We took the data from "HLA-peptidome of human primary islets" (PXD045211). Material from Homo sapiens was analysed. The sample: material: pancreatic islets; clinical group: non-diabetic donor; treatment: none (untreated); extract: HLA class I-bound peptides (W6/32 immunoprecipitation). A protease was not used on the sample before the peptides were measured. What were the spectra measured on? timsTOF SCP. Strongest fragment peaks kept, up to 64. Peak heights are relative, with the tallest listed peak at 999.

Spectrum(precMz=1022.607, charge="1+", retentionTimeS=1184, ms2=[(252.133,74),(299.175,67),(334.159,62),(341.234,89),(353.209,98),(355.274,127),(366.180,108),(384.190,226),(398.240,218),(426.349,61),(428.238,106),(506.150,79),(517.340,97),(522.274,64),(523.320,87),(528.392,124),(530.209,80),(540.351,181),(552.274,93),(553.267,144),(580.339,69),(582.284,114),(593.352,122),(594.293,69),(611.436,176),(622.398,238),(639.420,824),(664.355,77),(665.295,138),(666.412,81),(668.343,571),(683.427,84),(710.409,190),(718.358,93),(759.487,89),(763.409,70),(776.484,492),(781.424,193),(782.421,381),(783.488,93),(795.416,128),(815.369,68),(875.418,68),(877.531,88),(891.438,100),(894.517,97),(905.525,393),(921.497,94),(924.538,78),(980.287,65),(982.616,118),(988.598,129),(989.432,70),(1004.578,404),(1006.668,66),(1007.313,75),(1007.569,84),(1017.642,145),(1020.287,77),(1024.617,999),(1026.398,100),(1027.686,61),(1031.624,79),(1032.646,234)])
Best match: KLIGQVHEV
Reliability: high
Modified residues: none | Molecular formula: C46H79N13O13 | Cleavages seen: 7 of 8 | Protein: Protein furry homolog (FRY, Q5TBA9) | Organism: Homo sapiens | Precursor neutral mass: 1021.600 Da
Ions assigned: int. IGQ (299.175); b3 (355.274); y3-H2O (366.180); y3 (384.190); int. IGQV (398.240); b5-NH3 (523.320); b5 (540.351); y5-NH3 (594.293); a6 (611.436); b6-NH3 (622.398); b6 (639.420); y6 (668.343); y7-H2O (763.409); b7 (776.484); y7 (781.424); a8 (877.531); y8 (894.517); b8 (905.525); precursor-H2O (1004.578)